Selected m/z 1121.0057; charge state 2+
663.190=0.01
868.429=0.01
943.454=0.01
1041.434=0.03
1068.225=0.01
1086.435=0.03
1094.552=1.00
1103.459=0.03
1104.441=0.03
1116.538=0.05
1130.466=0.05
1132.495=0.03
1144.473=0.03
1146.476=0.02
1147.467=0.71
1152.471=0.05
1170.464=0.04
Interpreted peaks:
ion	m/z
y9	1094.552
b10	1147.467
Suggested sequence: NEDPTYEPNSPEEKAVFM(ox)K (confidence 0.55)

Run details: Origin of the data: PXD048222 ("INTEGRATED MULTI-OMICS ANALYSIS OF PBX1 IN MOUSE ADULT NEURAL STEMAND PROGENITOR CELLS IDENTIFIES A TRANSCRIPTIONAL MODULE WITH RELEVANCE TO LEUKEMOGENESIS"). Sample organism: Mus musculus. Peptides were produced with trypsin as the protease. Analysis was carried out on timsTOF Pro 2. The peak lists were processed by MaxQuant, which moves fragments of known charge to their 1+ m/z.